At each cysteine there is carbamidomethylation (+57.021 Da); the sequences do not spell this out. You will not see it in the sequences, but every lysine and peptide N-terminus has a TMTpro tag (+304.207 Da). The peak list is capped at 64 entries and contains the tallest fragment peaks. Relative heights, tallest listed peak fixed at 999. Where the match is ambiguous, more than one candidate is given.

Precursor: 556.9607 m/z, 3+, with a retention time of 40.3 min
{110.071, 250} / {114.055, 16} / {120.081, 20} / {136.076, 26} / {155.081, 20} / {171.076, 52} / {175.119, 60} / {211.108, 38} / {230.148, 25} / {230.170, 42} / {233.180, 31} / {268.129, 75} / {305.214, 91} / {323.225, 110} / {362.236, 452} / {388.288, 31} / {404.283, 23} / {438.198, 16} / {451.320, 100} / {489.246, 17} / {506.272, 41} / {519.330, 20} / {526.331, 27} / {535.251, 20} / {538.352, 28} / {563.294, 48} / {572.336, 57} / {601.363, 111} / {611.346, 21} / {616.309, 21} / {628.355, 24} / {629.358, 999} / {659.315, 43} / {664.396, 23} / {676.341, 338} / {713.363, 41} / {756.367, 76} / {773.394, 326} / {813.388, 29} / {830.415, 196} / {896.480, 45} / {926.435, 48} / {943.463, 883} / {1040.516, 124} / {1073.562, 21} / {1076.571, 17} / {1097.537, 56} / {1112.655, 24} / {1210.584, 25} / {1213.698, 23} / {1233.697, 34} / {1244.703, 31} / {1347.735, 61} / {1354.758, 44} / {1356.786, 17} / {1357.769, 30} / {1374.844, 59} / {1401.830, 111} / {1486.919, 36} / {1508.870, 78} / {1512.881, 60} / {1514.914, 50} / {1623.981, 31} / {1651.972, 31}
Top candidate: GPP[Oxidation]GPP[Oxidation]GPP[Oxidation]GPSFR
Match confidence: fairly high
Formula: C69[13C]7H114N18[15N]2O22; Calculated mass: 1667.8592 Da; Precursor error: +0.6 ppm; Matched intensity: 73%; Species: Rattus norvegicus; Observed mass: 1667.860 Da
Interpreted peaks: F immonium (120.08); int(GP) (155.08); int(P[Oxidation]G) (171.08); y1 (175.12); int(PP[Oxidation]) (211.11); int(PP[Oxidation]G) (268.13); tag ion (305.21); b1 (362.24); int(P[Oxidation]GPP[Oxidation]G) (438.20); y4-17 (489.25); y4 (506.27); int(PP[Oxidation]GPP[Oxidation]G) (535.25); y5 (563.29); b3 (572.34); a4 (601.36); b4-18 (611.35); b4 (629.36); y6-17 (659.32); y6 (676.34); y7-17 (756.37); y7 (773.39); y8-17 (813.39); y8 (830.42); b7 (896.48); y9-17 (926.44); y9 (943.46); y10 (1040.52); y11 (1097.54); y12 (1210.58)

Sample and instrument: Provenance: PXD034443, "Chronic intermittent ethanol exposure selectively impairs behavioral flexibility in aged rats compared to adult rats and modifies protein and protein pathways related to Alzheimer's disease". Sample: Rattus norvegicus. Experimental condition: material: hippocampus; time: aged (70 weeks old at start); tmt mix: ethanol gavage and water gavage rats; fraction: 22. Digestion protease: trypsin. The experiment used Q Exactive HF as its mass spectrometer.